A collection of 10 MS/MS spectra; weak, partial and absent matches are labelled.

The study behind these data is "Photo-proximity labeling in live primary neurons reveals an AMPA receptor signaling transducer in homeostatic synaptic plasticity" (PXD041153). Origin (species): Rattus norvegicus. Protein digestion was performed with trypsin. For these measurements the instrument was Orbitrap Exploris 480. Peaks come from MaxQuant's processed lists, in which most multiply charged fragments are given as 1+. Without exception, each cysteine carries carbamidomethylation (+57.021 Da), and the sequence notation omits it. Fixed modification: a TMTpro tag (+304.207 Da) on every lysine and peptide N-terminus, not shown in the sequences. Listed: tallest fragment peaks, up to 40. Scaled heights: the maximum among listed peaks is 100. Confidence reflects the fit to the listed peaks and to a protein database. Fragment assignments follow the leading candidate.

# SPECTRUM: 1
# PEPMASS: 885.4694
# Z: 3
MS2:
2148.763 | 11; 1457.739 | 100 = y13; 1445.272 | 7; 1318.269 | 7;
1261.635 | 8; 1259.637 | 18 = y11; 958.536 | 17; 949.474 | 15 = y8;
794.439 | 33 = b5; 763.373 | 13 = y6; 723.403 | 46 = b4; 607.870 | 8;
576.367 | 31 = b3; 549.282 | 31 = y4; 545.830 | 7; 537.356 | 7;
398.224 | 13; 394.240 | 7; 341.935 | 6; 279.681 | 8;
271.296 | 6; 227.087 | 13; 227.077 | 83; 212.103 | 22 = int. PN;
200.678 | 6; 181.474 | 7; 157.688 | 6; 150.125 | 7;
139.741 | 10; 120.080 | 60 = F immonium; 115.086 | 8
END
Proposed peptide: LTGM[+15.9949]AFRVPTPNVSVVDLTCR picked at isotope +1
ID confidence: 90%
Chemical formula: C109[13C]7H194N30[15N]2O34S2
Theoretical neutral mass: 2652.4052 Da
Residues whose order the peaks leave open: L1-G3, F6-V8, P9-T10, P11-V13, S14-V15, V16-D17, L18-R21

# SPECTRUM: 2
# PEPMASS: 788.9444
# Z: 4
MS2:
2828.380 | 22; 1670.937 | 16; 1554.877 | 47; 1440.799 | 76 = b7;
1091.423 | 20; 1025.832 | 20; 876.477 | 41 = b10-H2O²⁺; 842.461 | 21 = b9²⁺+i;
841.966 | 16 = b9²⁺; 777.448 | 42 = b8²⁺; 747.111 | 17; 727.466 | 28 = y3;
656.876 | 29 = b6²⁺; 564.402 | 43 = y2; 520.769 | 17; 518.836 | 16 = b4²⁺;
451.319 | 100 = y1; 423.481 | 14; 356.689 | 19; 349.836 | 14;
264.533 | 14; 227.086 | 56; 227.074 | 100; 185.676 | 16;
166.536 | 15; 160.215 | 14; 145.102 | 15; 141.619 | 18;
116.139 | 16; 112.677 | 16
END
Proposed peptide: KADLEM[+15.9949]QIESLTEELAYLK
ID confidence: 90%
Chemical formula: C122[13C]21H237N25[15N]6O44S
Theoretical neutral mass: 3151.7508 Da
Specificity: one end was not made by the enzyme
Residues whose order the peaks leave open: K1-L4, E5-M6, S10-A16

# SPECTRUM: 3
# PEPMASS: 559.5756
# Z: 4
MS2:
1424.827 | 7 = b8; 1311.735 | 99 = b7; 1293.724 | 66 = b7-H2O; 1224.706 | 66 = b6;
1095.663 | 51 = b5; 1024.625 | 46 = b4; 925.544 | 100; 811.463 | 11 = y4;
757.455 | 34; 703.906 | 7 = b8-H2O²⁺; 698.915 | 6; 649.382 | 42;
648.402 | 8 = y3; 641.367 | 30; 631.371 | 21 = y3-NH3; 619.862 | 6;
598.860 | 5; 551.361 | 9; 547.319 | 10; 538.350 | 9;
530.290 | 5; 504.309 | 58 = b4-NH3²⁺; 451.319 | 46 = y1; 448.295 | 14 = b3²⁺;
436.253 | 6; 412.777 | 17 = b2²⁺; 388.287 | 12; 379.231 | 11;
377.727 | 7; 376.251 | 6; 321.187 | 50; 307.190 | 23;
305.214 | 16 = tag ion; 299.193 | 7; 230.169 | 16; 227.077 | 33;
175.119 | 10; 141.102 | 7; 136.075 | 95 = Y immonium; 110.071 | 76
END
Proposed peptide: SKAEAESLYQS[-18.0106]K
ID confidence: 55%
Other possibilities: SKAEAES[-18.0106]LYQSK (prob. 15%)
The peaks do not settle the modification site.

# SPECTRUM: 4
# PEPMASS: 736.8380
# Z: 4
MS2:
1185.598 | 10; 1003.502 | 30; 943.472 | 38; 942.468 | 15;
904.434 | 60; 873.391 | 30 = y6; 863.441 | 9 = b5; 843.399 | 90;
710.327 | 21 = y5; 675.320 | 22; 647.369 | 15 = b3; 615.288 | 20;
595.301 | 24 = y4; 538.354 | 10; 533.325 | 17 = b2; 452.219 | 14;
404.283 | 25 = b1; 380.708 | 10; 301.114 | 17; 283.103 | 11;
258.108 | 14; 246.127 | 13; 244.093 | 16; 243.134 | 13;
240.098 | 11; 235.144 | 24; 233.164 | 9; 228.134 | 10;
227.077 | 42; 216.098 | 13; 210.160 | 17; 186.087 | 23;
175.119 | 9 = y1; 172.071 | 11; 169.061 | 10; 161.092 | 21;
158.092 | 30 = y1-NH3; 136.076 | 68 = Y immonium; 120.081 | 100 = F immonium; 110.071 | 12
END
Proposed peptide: VENTDETYCIDNEALYDICFR
ID confidence: 90%
Chemical formula: C120[13C]7H191N29[15N]2O45S2
Theoretical neutral mass: 2943.3227 Da
Specificity: one end was not made by the enzyme
Residues whose order the peaks leave open: T4-D5, E6-L15, I18-F20

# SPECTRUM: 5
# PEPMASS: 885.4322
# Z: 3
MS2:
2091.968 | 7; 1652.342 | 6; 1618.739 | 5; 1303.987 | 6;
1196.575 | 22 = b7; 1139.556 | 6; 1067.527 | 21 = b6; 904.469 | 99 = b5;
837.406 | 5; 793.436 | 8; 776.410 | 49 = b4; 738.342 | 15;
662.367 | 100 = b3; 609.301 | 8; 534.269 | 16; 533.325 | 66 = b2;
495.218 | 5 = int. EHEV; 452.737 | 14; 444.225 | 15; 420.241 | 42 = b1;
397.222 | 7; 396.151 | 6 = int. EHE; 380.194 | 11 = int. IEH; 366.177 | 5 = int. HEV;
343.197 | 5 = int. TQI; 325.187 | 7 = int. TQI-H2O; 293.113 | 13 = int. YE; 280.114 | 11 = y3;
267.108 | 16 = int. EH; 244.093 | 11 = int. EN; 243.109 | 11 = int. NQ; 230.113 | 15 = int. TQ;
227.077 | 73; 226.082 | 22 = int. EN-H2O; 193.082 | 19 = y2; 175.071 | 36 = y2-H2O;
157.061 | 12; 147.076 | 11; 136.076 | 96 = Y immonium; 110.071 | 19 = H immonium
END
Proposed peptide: DIENQYETQITQIEHEVSSS
ID confidence: 90%
Chemical formula: C106[13C]7H177N27[15N]2O44
Theoretical neutral mass: 2653.2680 Da
Protein match: Keratin, type I cytoskeletal 9 (KRT9, P35527)
Species: Homo sapiens
Specificity: one end was not made by the enzyme
Residues whose order the peaks leave open: T8-V17

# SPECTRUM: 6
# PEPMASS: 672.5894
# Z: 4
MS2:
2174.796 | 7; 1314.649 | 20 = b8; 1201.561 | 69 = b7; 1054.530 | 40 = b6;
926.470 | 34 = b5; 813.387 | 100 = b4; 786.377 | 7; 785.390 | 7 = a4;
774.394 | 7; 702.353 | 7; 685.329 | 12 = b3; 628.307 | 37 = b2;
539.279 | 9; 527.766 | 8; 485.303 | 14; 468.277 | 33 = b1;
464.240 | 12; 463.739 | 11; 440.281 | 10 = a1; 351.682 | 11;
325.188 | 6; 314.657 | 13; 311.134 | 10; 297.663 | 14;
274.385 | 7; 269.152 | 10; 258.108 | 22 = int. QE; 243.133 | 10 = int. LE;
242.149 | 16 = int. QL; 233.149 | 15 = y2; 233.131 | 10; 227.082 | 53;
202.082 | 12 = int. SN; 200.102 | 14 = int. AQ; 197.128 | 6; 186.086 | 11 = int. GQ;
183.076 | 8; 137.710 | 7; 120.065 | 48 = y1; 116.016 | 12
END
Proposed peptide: YCGQLQM[+15.9949]IQEQISNLEAQIT
ID confidence: 99%
Chemical formula: C108[13C]7H188N28[15N]2O39S2
Theoretical neutral mass: 2686.3267 Da
Protein match: Keratin, type I cytoskeletal 9 (KRT9, P35527)
Species: Homo sapiens
Specificity: one end was not made by the enzyme
Residues whose order the peaks leave open: Q9-Q18

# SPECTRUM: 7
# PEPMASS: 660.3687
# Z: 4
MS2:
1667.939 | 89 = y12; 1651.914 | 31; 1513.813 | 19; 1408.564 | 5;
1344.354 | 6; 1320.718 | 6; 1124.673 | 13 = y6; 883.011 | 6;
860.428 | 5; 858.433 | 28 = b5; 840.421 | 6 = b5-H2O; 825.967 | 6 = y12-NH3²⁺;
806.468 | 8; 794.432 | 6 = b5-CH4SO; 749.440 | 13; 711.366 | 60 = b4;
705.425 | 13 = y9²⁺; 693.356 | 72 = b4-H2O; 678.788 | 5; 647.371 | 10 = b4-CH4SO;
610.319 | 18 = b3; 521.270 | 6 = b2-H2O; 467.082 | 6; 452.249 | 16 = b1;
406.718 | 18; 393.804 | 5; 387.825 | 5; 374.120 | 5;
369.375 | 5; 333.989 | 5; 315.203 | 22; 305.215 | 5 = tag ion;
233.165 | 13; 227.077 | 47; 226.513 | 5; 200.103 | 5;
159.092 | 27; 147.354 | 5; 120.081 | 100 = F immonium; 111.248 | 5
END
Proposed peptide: M[+15.9949]SATFIGNSTAIQELFKR
ID confidence: 75%
Other possibilities: M[+15.9949]ASTFIGNSTAIQELFKR (prob. 15%)
The fragments do not clearly separate these candidates.

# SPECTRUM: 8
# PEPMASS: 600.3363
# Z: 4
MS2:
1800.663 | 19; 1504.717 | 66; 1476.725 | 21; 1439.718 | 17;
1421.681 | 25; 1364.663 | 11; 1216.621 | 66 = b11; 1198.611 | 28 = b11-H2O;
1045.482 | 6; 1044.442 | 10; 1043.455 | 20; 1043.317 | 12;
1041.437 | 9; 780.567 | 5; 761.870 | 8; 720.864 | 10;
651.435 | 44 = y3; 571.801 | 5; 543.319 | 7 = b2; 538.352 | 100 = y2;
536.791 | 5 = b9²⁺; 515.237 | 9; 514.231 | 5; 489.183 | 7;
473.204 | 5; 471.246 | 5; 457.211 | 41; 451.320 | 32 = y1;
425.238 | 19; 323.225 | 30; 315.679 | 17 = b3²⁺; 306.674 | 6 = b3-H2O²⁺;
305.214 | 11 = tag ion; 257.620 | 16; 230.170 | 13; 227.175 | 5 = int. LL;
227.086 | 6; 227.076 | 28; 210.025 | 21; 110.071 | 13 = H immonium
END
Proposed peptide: THSLGGGTGSGM[+15.9949]GTLLISK
ID confidence: 90%
Chemical formula: C90[13C]14H178N24[15N]4O33S
Theoretical neutral mass: 2397.3183 Da
Specificity: one end was not made by the enzyme
Residues whose order the peaks leave open: T1-H2, L4-G9, S10-G11, M12-L16

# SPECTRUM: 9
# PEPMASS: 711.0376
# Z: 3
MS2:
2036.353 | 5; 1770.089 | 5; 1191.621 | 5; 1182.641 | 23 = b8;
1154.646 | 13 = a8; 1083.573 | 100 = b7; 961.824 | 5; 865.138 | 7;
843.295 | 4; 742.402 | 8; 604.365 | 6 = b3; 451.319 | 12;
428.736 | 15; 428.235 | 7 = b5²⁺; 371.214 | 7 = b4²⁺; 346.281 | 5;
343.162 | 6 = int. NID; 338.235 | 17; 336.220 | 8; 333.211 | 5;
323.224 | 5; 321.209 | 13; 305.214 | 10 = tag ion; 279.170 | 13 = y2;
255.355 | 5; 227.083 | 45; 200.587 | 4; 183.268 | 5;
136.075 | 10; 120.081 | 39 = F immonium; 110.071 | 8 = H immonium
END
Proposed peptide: LGEHNIDVLEGNEQFI
ID confidence: 90%
Chemical formula: C88[13C]7H148N22[15N]2O31
Theoretical neutral mass: 2130.0918 Da
Protein match: Trypsin (P00761)
Species: Sus scrofa
Specificity: one end was not made by the enzyme
Residues whose order the peaks leave open: L1-E3, I6-D7, L9-Q14, F15-I16

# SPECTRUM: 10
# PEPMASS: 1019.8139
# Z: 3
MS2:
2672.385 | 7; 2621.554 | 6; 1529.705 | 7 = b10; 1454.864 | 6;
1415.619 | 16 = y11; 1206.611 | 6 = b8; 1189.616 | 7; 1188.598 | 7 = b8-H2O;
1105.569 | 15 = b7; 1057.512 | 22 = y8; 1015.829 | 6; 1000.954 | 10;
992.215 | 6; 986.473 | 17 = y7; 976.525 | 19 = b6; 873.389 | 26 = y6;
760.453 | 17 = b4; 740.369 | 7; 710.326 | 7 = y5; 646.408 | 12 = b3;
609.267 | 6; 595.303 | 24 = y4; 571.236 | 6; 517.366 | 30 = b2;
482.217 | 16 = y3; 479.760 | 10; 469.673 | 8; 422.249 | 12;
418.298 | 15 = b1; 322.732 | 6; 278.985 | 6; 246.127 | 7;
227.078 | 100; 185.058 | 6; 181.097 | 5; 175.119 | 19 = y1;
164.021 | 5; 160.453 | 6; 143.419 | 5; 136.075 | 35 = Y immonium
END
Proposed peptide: LVENTDETYCIDNEALYDICFR
ID confidence: 99%
Chemical formula: C126[13C]7H202N30[15N]2O46S2
Theoretical neutral mass: 3056.4068 Da
Specificity: one end was not made by the enzyme
Residues whose order the peaks leave open: T5-D6, Y9-C10, D12-E14, C20-F21